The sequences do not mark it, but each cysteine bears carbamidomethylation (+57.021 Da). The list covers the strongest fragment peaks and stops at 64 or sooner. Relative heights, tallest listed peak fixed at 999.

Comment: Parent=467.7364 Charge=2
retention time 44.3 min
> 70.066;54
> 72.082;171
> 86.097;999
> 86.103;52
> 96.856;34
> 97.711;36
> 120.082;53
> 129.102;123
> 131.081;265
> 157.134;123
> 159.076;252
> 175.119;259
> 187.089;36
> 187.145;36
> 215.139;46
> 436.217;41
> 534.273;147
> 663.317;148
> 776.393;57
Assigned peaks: imm(L/I) 86.097, a2+ 131.081, b2+ 159.076, y1+ 175.119, y4+ 534.273, y5+ 663.317, y6+ 776.393
Match: SALEMIDR (99%)
Calculated monoisotopic mass: 933.4590 Da; Mass error: -0.8 ppm; Intensity explained: 73%; Bond coverage: 4 of 7; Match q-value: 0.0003; Precursor neutral mass: 933.458 Da; Residues whose order the peaks leave open: S1-A2, M5-D7

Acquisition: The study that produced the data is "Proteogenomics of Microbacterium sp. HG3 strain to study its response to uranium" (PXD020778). The sample comes from Microbacterium sp. The study examines the proteome of Microbacterium sp. HG3 exposed to 10 µM uranyl nitrate compared with unexposed control cultures. Samples were taken 30 min, 4 h and 24 h after exposure, and spectra were searched against a protein database derived from the strain's complete genome. Conditions of this sample: strain: HG3. The protease here was trypsin. Run on Q Exactive HF.